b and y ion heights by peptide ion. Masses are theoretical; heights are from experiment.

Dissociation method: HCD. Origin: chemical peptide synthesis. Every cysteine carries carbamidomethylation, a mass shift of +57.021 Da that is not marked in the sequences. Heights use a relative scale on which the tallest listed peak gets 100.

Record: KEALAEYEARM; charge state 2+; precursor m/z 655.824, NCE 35
(150.058,2)[y1]  (258.145,20)[b2]  (306.159,5)[y2]  (329.182,19)[b3]
(377.197,47)[y3]  (442.266,10)[b4]  (506.239,11)[y4]  (513.303,5)[b5]
(581.299,3)[b10²⁺]  (642.346,3)[b6]  (669.302,41)[y5]  (798.345,45)[y6]
(805.409,3)[b7]  (869.382,100)[y7]  (934.452,2)[b8]  (982.466,48)[y8]
(1005.489,1)[b9]  (1053.503,97)[y9]  (1182.546,60)[y10]

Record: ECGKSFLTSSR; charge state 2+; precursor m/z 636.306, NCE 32
(175.119,7)[y1]  (262.151,3)[y2]  (290.081,13)[b2]  (347.102,3)[b3]
(349.183,14)[y3]  (450.231,31)[y4]  (463.259,6)[y8²⁺]  (475.197,2)[b4]
(491.769,11)[y9²⁺]  (562.229,4)[b5]  (563.315,25)[y5]  (571.785,32)[y10²⁺]
(709.297,1)[b6]  (710.383,39)[y6]  (797.415,100)[y7]  (822.381,1)[b7]
(925.510,9)[y8]  (982.532,40)[y9]  (1097.493,1)[b10]  (1142.562,1)[y10]

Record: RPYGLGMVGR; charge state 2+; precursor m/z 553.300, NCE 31
(175.119,26)[y1]  (232.140,4)[y2]  (254.161,5)[b2]  (331.209,2)[y3]
(417.224,3)[b3]  (474.246,2)[b4]  (475.250,20)[y9²⁺]  (519.271,8)[y5]
(587.330,3)[b5]  (632.355,3)[y6]  (644.352,12)[b6]  (689.376,15)[y7]
(775.392,28)[b7]  (852.440,17)[y8]  (874.460,19)[b8]  (931.482,24)[b9]
(949.492,100)[y9]

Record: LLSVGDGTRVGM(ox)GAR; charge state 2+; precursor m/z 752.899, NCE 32
(175.119,22)[y1]  (227.175,11)[b2]  (246.156,2)[y2]  (303.178,2)[y3]
(314.207,10)[b3]  (460.740,100)[y9²⁺]  (507.234,3)[y5]  (606.303,3)[y6]
(899.495,2)[b9]